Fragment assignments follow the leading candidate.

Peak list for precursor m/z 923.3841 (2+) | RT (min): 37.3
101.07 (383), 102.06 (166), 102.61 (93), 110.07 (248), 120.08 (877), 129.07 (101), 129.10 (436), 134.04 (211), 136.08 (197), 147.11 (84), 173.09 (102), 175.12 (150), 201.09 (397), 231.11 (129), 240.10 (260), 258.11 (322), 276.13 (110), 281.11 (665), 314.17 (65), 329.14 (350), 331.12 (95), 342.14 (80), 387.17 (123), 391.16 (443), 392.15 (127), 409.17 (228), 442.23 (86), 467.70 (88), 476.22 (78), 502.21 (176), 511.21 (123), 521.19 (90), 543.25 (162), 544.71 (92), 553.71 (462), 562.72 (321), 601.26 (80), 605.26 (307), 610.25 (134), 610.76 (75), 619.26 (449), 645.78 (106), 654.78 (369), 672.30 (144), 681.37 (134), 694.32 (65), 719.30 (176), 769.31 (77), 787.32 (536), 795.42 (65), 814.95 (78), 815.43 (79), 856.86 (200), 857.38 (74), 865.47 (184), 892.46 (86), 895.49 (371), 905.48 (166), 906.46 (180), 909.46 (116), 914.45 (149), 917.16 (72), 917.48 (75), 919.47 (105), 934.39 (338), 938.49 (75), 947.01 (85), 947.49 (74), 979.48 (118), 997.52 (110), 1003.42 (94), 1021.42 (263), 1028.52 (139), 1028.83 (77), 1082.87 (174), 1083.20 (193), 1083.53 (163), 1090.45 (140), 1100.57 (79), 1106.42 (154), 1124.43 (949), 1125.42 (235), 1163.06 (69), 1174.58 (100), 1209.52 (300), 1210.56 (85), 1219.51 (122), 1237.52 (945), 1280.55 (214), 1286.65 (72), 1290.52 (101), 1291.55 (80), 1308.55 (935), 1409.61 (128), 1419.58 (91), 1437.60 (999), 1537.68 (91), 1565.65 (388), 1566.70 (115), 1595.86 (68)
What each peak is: 101.07 (immonium Q); 102.06 (a1); 120.08 (immonium F); 134.04 (y1); 173.09 (internal-AE-CO); 201.09 (internal-AE); 240.10 (internal-EQ-H2O); 258.11 (internal-EQ); 276.13 (internal-QF); 281.11 (y2); 314.17 (internal-LAE); 329.14 (internal-AEQ); 391.16 (y3-H2O); 392.15 (y3-NH3); 409.17 (y3); 442.23 (internal-LAEQ); 467.70 (b8^2+); 476.22 (internal-AEQF); 502.21 (b9-H2O^2+); 511.21 (b9^2+); 521.19 (y4-NH3); 543.25 (b5); 553.71 (b10-H2O^2+); 562.72 (b10^2+); 610.25 (b11-H2O^2+); 619.26 (b11^2+); 645.78 (b12-H2O^2+); 654.78 (b12^2+); 672.30 (b6); 719.30 (b13^2+); 769.31 (b7-H2O); 787.32 (b7); 856.86 (b15^2+); 934.39 (b8); 1003.42 (b9-H2O); 1021.42 (b9); 1106.42 (b10-H2O); 1124.43 (b10); 1209.52 (a11); 1219.51 (b11-H2O); 1237.52 (b11); 1280.55 (a12); 1308.55 (b12); 1419.58 (b13-H2O); 1437.60 (b13); 1565.65 (b14)
Sequences that fit:
1) EGRAEEDFSCLAEQFD	firm
PTMs: none
Elemental formula: C77H112N20O31S
Calculated monoisotopic mass: 1844.7523 Da
Error: +0.7 ppm
Cleavages seen: 11 of 15
Protein: 6-phosphogluconate dehydrogenase NAD-binding (Amuc_1944, B2UNP1)
Order taken from the database: E1-E5

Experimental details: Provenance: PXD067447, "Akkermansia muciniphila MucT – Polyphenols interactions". The sample originates from Akkermansia muciniphila ATCC BAA-835. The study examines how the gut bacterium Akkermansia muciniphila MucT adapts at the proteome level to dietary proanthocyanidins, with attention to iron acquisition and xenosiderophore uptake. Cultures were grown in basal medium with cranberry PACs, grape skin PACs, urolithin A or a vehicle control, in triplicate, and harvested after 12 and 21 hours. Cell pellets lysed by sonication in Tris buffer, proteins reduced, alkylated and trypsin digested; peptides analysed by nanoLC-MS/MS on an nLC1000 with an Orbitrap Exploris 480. Experimental condition: strain: MucT (ATCC BAA-835); material: cells; medium: basal medium; treatment: vehicle control; time: 12 h. Protease used: trypsin. Acquisition: HCD on Orbitrap Exploris 480.